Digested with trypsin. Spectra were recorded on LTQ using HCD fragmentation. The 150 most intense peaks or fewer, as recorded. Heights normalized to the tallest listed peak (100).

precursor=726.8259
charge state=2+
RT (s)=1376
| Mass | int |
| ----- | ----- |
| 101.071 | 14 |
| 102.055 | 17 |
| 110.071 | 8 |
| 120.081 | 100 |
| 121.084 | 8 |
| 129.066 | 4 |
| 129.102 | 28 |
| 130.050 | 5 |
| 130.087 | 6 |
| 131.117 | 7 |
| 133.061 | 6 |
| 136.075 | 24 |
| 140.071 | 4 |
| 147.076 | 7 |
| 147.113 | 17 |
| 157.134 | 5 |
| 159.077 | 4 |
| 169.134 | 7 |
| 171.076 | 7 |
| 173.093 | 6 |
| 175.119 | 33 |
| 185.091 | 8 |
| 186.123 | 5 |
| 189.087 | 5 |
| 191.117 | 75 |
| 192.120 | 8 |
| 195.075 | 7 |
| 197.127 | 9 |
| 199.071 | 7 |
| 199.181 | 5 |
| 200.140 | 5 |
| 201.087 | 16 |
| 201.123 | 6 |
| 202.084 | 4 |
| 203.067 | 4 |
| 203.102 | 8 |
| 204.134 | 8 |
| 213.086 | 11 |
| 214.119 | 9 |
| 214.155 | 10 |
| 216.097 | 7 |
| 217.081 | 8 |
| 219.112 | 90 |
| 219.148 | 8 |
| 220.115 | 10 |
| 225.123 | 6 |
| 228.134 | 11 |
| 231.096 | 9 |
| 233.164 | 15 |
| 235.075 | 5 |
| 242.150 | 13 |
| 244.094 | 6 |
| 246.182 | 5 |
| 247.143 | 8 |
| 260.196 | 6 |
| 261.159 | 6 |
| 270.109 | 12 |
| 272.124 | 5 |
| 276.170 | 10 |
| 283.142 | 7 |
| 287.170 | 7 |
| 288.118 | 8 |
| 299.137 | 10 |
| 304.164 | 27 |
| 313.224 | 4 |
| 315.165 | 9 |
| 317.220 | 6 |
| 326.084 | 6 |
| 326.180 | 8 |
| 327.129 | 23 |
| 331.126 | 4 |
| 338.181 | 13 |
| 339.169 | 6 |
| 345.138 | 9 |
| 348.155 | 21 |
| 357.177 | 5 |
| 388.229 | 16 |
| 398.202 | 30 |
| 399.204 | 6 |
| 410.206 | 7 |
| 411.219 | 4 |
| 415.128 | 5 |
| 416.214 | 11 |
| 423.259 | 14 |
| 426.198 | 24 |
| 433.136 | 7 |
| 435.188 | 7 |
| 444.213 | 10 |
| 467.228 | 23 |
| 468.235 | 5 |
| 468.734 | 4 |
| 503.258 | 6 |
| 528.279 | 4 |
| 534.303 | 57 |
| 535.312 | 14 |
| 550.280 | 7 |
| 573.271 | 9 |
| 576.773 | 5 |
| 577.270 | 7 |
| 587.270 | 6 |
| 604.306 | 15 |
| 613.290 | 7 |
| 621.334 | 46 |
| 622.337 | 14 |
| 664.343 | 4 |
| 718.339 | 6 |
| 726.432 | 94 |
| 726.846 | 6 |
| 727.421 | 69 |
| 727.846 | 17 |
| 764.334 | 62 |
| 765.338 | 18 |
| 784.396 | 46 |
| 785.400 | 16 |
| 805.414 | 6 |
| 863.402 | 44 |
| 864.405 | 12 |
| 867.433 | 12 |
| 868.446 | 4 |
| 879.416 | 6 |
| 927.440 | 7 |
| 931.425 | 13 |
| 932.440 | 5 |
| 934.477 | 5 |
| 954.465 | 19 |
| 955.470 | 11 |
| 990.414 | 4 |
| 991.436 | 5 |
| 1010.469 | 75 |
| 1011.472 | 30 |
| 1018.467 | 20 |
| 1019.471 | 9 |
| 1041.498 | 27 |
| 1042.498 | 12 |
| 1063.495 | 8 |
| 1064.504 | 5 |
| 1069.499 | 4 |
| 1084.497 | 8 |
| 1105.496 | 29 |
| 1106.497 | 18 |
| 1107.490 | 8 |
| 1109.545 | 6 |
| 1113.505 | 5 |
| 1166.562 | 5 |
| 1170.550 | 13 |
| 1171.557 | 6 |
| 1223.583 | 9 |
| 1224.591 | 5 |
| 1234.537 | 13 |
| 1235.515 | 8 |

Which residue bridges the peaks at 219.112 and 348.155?
Spacing 129.043 -> glutamate (E), residue mass 129.043.

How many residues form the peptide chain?
The peptide has 12 residues.

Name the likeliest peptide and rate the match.
* FAESSM[Oxidation]YSPVYR (high, 99%)

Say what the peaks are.
102.06: Imm-E | 120.08: Imm-F | 121.08: Imm-F isotope | 136.08: Imm-Y | 175.12: y1 | 191.12: a2 | 192.12: a2 isotope | 219.11: b2 | 220.12: b2 isotope | 270.11: int AES-H2O | 288.12: int AES | 338.18: y2 | 348.16: b3 | 435.19: b4 | 534.30: y4 | 604.31: y5-NH3 | 621.33: y5 | 622.34: y5 isotope | 784.40: y6 | 785.40: y6 isotope | 867.43: y7-CH4SO | 931.43: y7 | 954.47: y8-CH4SO | 955.47: y8-CH4SO isotope | 1018.47: y8 | 1019.47: y8 isotope | 1041.50: y9-CH4SO | 1042.50: y9-CH4SO isotope | 1105.50: y9 | 1106.50: y9 isotope | 1234.54: y10

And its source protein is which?
NADP-dependent malic enzyme 2 (NADP-ME2, Q9LYG3), residues 574 to 585.

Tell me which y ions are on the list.
y1, y2, y4, y5, y6, y7, y8, y9 and y10.

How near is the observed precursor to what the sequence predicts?
Compared with the calculated m/z (726.8268), the error amounts to -1.3 ppm.

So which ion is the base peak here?
The ion observed at m/z 120.081 is Imm-F. It represents the immonium ion of phenylalanine.